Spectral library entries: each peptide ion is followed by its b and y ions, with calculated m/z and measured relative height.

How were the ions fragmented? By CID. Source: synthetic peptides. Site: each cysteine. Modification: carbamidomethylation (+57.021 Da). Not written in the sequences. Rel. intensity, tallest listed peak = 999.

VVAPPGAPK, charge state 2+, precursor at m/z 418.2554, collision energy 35
> {"mz": 147.1128, "i": 1} (y1)
> {"mz": 199.1441, "i": 401} (b2)
> {"mz": 235.1421, "i": 2} (y5 2+)
> {"mz": 244.1656, "i": 7} (y2)
> {"mz": 270.1812, "i": 135} (b3)
> {"mz": 283.6685, "i": 27} (y6 2+)
> {"mz": 315.2027, "i": 1} (y3)
> {"mz": 319.1870, "i": 146} (y7 2+)
> {"mz": 367.2340, "i": 2} (b4)
> {"mz": 368.7213, "i": 19} (y8 2+)
> {"mz": 372.2242, "i": 1} (y4)
> {"mz": 464.2867, "i": 1} (b5)
> {"mz": 469.2769, "i": 22} (y5)
> {"mz": 521.3082, "i": 1} (b6)
> {"mz": 566.3297, "i": 279} (y6)
> {"mz": 592.3453, "i": 8} (b7)
> {"mz": 637.3668, "i": 999} (y7)
> {"mz": 689.3981, "i": 1} (b8)
> {"mz": 736.4352, "i": 14} (y8)

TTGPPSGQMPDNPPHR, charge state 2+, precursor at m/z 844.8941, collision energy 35
> {"mz": 409.2306, "i": 60} (y3)
> {"mz": 506.2834, "i": 568} (y4)
> {"mz": 546.2562, "i": 15} (y9 2+)
> {"mz": 598.2831, "i": 116} (b7)
> {"mz": 620.3263, "i": 696} (y5)
> {"mz": 666.8093, "i": 48} (y12 2+)
> {"mz": 715.3357, "i": 727} (y13 2+)
> {"mz": 726.3417, "i": 79} (b8)
> {"mz": 735.3533, "i": 101} (y6)
> {"mz": 743.8464, "i": 999} (y14 2+)
> {"mz": 757.8383, "i": 22} (b15 2+)
> {"mz": 794.3702, "i": 66} (y15 2+)
> {"mz": 832.4060, "i": 754} (y7)
> {"mz": 857.3822, "i": 84} (b9)
> {"mz": 963.4465, "i": 214} (y8)
> {"mz": 1069.4619, "i": 323} (b11)
> {"mz": 1091.5051, "i": 80} (y9)
> {"mz": 1148.5266, "i": 90} (y10)
> {"mz": 1183.5048, "i": 278} (b12)
> {"mz": 1235.5586, "i": 81} (y11)
> {"mz": 1280.5576, "i": 7} (b13)
> {"mz": 1332.6113, "i": 209} (y12)
> {"mz": 1429.6641, "i": 16} (y13)
> {"mz": 1514.6693, "i": 71} (b15)

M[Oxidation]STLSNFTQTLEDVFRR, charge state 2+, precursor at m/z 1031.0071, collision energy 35
> {"mz": 331.2201, "i": 5} (y2)
> {"mz": 336.1224, "i": 8} (b3)
> {"mz": 449.2065, "i": 7} (b4)
> {"mz": 478.2885, "i": 21} (y3)
> {"mz": 518.2827, "i": 59} (y8 2+)
> {"mz": 536.2385, "i": 38} (b5)
> {"mz": 577.3569, "i": 999} (y4)
> {"mz": 582.3120, "i": 23} (y9 2+)
> {"mz": 650.2814, "i": 32} (b6)
> {"mz": 692.3839, "i": 311} (y5)
> {"mz": 706.3701, "i": 100} (y11 2+)
> {"mz": 763.3915, "i": 110} (y12 2+)
> {"mz": 797.3498, "i": 61} (b7)
> {"mz": 806.9075, "i": 140} (y13 2+)
> {"mz": 821.4265, "i": 55} (y6)
> {"mz": 863.4496, "i": 149} (y14 2+)
> {"mz": 898.3975, "i": 45} (b8)
> {"mz": 913.9734, "i": 219} (y15 2+)
> {"mz": 934.5105, "i": 77} (y7)
> {"mz": 957.4894, "i": 206} (y16 2+)
> {"mz": 1035.5582, "i": 35} (y8)
> {"mz": 1127.5038, "i": 37} (b10)
> {"mz": 1163.6167, "i": 36} (y9)
> {"mz": 1240.5878, "i": 48} (b11)
> {"mz": 1264.6644, "i": 54} (y10)
> {"mz": 1369.6304, "i": 83} (b12)
> {"mz": 1411.7328, "i": 23} (y11)
> {"mz": 1484.6573, "i": 365} (b13)
> {"mz": 1525.7758, "i": 11} (y12)
> {"mz": 1583.7257, "i": 20} (b14)
> {"mz": 1612.8077, "i": 22} (y13)
> {"mz": 1725.8918, "i": 2} (y14)
> {"mz": 1826.9396, "i": 8} (y15)
> {"mz": 1886.8953, "i": 110} (b16)
> {"mz": 1913.9716, "i": 5} (y16)